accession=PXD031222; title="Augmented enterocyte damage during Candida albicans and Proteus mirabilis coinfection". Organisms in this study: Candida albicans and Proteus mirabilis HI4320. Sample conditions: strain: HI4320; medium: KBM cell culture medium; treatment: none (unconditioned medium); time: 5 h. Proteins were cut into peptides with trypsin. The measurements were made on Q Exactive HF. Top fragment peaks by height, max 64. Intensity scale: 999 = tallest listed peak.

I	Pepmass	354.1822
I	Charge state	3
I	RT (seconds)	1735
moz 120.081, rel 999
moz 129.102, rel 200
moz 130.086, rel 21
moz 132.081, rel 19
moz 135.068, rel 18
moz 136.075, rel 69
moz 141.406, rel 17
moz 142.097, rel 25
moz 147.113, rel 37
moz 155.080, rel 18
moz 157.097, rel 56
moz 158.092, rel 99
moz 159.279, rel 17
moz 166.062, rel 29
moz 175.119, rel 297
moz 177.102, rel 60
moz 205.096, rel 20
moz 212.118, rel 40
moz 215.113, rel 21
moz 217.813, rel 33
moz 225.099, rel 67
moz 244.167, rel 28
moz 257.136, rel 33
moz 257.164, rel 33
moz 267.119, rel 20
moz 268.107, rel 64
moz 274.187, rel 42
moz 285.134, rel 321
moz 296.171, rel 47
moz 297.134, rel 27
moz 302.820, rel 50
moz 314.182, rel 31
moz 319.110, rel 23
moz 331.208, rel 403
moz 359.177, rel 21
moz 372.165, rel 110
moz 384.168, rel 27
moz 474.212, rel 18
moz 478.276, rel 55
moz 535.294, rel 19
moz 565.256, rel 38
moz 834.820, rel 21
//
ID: FHSPGGFGVR
Conf.: 0.99
Mods: none | Calculated mass: 1059.5250 Da | Share of listed intensity explained: 80% | Backbone bonds with an ion: 7 of 9 | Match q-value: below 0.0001 | Taxon: Proteus mirabilis
Explained peaks:
- 120.081: imm F
- 129.102: int(GV-CO)
- 155.080: int(PG)
- 157.097: int(GV)
- 158.092: y1-NH3
- 175.119: y1
- 177.102: int(GF-CO)
- 205.096: int(GF)
- 225.099: int(HS)
- 257.136: a2
- 274.187: y2
- 285.134: b2
- 314.182: y3-NH3
- 331.208: y3
- 372.165: b3
- 478.276: y4
- 535.294: y5
- 565.256: b6-H2O